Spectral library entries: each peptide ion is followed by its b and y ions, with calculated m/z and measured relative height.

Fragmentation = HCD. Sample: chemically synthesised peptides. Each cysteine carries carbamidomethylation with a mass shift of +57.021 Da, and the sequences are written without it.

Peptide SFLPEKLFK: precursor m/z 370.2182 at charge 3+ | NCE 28
Mz 147.113 Int 23 "y1"
Mz 235.108 Int 18 "b2"
Mz 294.181 Int 15 "y2"
Mz 381.231 Int 100 "y6++"
Mz 407.265 Int 12 "y3"
Mz 437.773 Int 16 "y7++"
Mz 535.360 Int 9 "y4"
Mz 664.403 Int 16 "y5"
Mz 761.456 Int 56 "y6"

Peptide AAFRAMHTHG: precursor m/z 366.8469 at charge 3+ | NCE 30
Mz 143.081 Int 16 "b2"
Mz 213.098 Int 100 "y2"
Mz 223.629 Int 3 "b4++"
Mz 226.106 Int 5 "y4++"
Mz 314.146 Int 28 "y3"
Mz 405.195 Int 11 "y7++"
Mz 446.251 Int 9 "b4"
Mz 451.205 Int 9 "y4"
Mz 478.730 Int 46 "y8++"
Mz 514.248 Int 53 "y9++"
Mz 517.288 Int 5 "b5"
Mz 582.245 Int 3 "y5"
Mz 648.329 Int 4 "b6"
Mz 653.282 Int 5 "y6"

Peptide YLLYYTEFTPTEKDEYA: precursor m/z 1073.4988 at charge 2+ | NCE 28
Mz 253.118 Int 20 "y2"
Mz 277.155 Int 100 "b2"
Mz 390.239 Int 59 "b3"
Mz 553.302 Int 16 "b4"
Mz 625.283 Int 16 "y5"
Mz 716.365 Int 7 "b5"
Mz 754.325 Int 6 "y6"
Mz 817.413 Int 5 "b6"
Mz 855.373 Int 3 "y7"
Mz 882.922 Int 2 "b14++"
Mz 935.425 Int 2 "y15++"
Mz 946.456 Int 5 "b7"
Mz 947.443 Int 4 "b15++"
Mz 952.426 Int 62 "y8"
Mz 1053.474 Int 25 "y9"
Mz 1093.524 Int 4 "b8"
Mz 1194.572 Int 5 "b9"
Mz 1200.542 Int 15 "y10"
Mz 1329.584 Int 11 "y11"
Mz 1430.632 Int 24 "y12"
Mz 1593.696 Int 19 "y13"
Mz 1756.759 Int 11 "y14"
Mz 1764.837 Int 1 "b14"
Mz 1869.843 Int 4 "y15"
Mz 1893.879 Int 5 "b15"

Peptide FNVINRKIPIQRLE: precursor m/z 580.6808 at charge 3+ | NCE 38
Mz 148.060 Int 3 "y1"
Mz 261.145 Int 2 "y2"
Mz 262.119 Int 62 "b2"
Mz 361.187 Int 10 "b3"
Mz 378.224 Int 15 "y6++"
Mz 417.246 Int 4 "y3"
Mz 493.301 Int 14 "b8++"
Mz 545.304 Int 23 "y4"
Mz 576.864 Int 3 "y9++"
Mz 633.886 Int 14 "y10++"
Mz 658.388 Int 19 "y5"
Mz 690.428 Int 45 "y11++"
Mz 739.962 Int 48 "y12++"
Mz 744.415 Int 4 "b6"
Mz 755.441 Int 100 "y6"
Mz 796.991 Int 40 "b13++"
Mz 868.525 Int 6 "y7"
Mz 872.510 Int 16 "b7"
Mz 985.594 Int 3 "b8"
Mz 996.620 Int 6 "y8"

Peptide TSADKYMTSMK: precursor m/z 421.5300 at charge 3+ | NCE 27
Mz 147.113 Int 43 "y1"
Mz 189.087 Int 24 "b2"
Mz 278.153 Int 11 "y2"
Mz 365.185 Int 17 "y3"
Mz 444.720 Int 26 "y7++"
Mz 466.233 Int 29 "y4"
Mz 493.218 Int 3 "b9++"
Mz 502.233 Int 30 "y8++"
Mz 503.246 Int 6 "b5"
Mz 537.752 Int 71 "y9++"
Mz 581.268 Int 100 "y10++"
Mz 597.273 Int 33 "y5"
Mz 666.309 Int 5 "b6"
Mz 760.337 Int 47 "y6"
Mz 797.350 Int 3 "b7"
Mz 888.432 Int 8 "y7"
Mz 1003.459 Int 8 "y8"

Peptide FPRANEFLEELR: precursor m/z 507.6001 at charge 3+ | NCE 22
Mz 175.119 Int 5 "y1"
Mz 273.648 Int 3 "y4++"
Mz 288.203 Int 11 "y2"
Mz 293.658 Int 2 "b5++"
Mz 330.190 Int 19 "y5++"
Mz 358.180 Int 29 "b6++"
Mz 403.724 Int 10 "y6++"
Mz 417.246 Int 23 "y3"
Mz 431.714 Int 35 "b7++"
Mz 488.256 Int 18 "b8++"
Mz 546.288 Int 100 "y4"
Mz 552.777 Int 8 "b9++"
Mz 586.310 Int 4 "b5"
Mz 617.299 Int 3 "b10++"
Mz 638.836 Int 4 "y10++"
Mz 659.372 Int 70 "y5"
Mz 687.362 Int 24 "y11++"
Mz 715.352 Int 42 "b6"
Mz 806.441 Int 10 "y6"
Mz 862.421 Int 30 "b7"
Mz 975.505 Int 5 "b8"

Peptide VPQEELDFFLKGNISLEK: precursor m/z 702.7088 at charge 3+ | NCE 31
Mz 147.113 Int 40 "y1"
Mz 197.128 Int 29 "b2"
Mz 276.155 Int 24 "y2"
Mz 325.187 Int 2 "b3"
Mz 389.239 Int 17 "y3"
Mz 444.761 Int 26 "y8++"
Mz 454.230 Int 5 "b4"
Mz 476.271 Int 24 "y4"
Mz 501.303 Int 12 "y9++"
Mz 574.837 Int 10 "y10++"
Mz 583.272 Int 2 "b5"
Mz 589.356 Int 10 "y5"
Mz 648.372 Int 52 "y11++"
Mz 705.885 Int 14 "y12++"
Mz 760.420 Int 100 "y7"
Mz 762.427 Int 26 "y13++"
Mz 811.383 Int 21 "b7"
Mz 826.948 Int 26 "y14++"
Mz 888.515 Int 55 "y8"
Mz 891.470 Int 81 "y15++"
Mz 955.499 Int 48 "y16++"
Mz 958.452 Int 14 "b8"
Mz 1001.599 Int 26 "y9"
Mz 1004.025 Int 19 "y17++"
Mz 1105.520 Int 5 "b9"
Mz 1148.667 Int 10 "y10"

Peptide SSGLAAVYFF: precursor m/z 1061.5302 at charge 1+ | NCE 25
Mz 166.086 Int 1 "y1"
Mz 232.093 Int 1 "b3"
Mz 313.155 Int 17 "y2"
Mz 345.177 Int 8 "b4"
Mz 416.214 Int 20 "b5"
Mz 476.218 Int 9 "y3"
Mz 487.251 Int 85 "b6"
Mz 575.286 Int 9 "y4"
Mz 586.320 Int 100 "b7"
Mz 646.324 Int 5 "y5"
Mz 749.383 Int 57 "b8"
Mz 896.451 Int 34 "b9"

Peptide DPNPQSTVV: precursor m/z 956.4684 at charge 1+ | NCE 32
Mz 213.087 Int 15 "b2"
Mz 327.130 Int 49 "b3"
Mz 424.183 Int 14 "b4"
Mz 552.241 Int 43 "b5"
Mz 630.346 Int 100 "y6"
Mz 639.273 Int 20 "b6"
Mz 740.321 Int 27 "b7"
Mz 839.389 Int 14 "b8"